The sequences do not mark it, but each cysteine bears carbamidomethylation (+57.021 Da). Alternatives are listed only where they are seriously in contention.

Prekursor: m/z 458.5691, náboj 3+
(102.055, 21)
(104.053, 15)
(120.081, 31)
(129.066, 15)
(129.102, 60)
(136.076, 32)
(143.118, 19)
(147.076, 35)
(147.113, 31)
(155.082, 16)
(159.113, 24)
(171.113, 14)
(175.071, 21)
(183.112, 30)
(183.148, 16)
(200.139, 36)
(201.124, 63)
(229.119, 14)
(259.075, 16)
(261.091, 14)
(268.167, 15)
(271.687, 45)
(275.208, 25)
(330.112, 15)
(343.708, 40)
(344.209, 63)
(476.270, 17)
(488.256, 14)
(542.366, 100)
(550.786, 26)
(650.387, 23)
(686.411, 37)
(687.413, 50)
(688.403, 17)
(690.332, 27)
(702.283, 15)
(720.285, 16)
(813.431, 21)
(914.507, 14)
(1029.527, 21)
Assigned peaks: [(120.081, "Imm-F"), (129.102, "y1-H2O"), (136.076, "Imm-Y"), (147.076, "a2"), (147.113, "y1"), (175.071, "b2"), (275.208, "y2"), (550.786, "y9++"), (650.387, "y5"), (914.507, "y7"), (1029.527, "y8")]
Putative peptide: SSVADTYDFIKK
Assignment confidence: 0.99
Modifications: none
Chemical formula: C62H96N14O21
Theoretical neutral mass: 1372.6874 Da
Mass error: -1.4 ppm
Intensity explained: 28%
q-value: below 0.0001
Protein: RagB/SusD family nutrient uptake outer membrane protein (DWX27_13965, A0AAQ0LMQ0)
Location: 180-191
Organism: Bacteroides intestinalis

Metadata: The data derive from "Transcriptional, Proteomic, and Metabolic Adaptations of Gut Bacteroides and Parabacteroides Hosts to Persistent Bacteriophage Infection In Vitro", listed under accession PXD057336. The digest was prepared with trypsin. The spectra come from Orbitrap Exploris 480, and fragmentation was by HCD.